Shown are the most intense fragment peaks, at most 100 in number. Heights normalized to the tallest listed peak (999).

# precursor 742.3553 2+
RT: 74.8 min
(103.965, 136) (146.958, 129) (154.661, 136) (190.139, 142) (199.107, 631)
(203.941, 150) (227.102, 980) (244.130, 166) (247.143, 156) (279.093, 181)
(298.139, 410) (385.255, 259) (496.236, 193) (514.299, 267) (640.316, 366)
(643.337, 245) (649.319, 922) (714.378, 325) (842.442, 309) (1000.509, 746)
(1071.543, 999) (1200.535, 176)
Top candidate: ADPEAGTQAEEPLR, 0.99
PTMs: none; Formula: C61H98N18O25; Explained intensity: 80%; Bonds covered: 8 of 13; Protein: ABC transporter domain-containing protein (LOC112289703, A9S3Q7); Order not fixed by the main ion series: A1-D2, P3-E4, G6-T7, P12-R14
What each peak is: y3 385.255 | y4 514.299 | y5 643.337 | y6 714.378 | y7 842.442 | y9 1000.509 | y10 1071.543 | y12++ 649.319 | y12-H2O++ 640.316 | internal PE-CO 199.107 | internal PE 227.102 | internal PEA 298.139

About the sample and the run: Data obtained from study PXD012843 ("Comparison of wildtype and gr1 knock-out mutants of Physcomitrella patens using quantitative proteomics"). Sampled organism(s): Physcomitrium patens. Sample conditions: material: protonema; treatment: low light; mixed genotypes: wild type background (plastid roGFP2 sensor line) and gr1 knockout. Peptides were produced with trypsin as the protease. Data were collected with HCD fragmentation on Q Exactive.